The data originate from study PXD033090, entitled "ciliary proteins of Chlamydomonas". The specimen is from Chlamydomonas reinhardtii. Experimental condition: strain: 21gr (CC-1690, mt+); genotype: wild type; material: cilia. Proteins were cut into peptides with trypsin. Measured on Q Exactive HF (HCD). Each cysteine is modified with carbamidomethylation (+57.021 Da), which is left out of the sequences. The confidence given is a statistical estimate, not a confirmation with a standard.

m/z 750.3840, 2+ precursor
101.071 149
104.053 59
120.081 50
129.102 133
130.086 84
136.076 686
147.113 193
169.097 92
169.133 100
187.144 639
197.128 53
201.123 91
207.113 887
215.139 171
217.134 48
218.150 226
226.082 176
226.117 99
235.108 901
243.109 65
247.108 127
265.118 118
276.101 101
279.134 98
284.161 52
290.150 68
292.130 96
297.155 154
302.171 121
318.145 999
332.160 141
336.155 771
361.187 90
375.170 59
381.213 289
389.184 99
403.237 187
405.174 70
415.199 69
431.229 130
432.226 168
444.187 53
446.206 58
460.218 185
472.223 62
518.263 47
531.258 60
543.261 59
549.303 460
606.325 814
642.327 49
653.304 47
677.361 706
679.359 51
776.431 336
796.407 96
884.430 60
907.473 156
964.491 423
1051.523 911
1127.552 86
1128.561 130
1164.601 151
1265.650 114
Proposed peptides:
* AYTISGMVAGPAYAK | near certain, 99%
Elemental formula: C68H106N16O20S | Calculated mass: 1498.7490 Da | Intensity explained: 83% | Measured neutral mass: 1498.753 Da | Order not shown by the fragments: A1-Y2, P11-A12
Peak labels: 318.145 = b3-H2O; 1051.523 = y11; 235.108 = b2; 207.113 = a2; 606.325 = y6; 336.155 = b3; 677.361 = y7; 136.076 = Y immonium; 187.144 = internal TI-CO; 549.303 = y5; 964.491 = y10; 776.431 = y8; 381.213 = y3; 218.150 = y2; 147.113 = y1; 215.139 = internal TI; 907.473 = y9; 297.155 = internal AGPA; 1164.601 = y12; 332.160 = internal PAY; 129.102 = y1-H2O; 431.229 = b4-H2O; 247.108 = internal YT-H2O; 302.171 = internal TIS; 265.118 = internal YT; 1265.650 = y13; 276.101 = internal SGM; 226.117 = internal AGP; 389.184 = internal ISGM; 169.097 = internal PA; 201.123 = y2-NH3; 130.086 = y1-NH3; 104.053 = M immonium; 375.170 = internal SGMV; 197.128 = internal TI-H2O; 284.161 = internal TIS-H2O; 518.263 = b5-H2O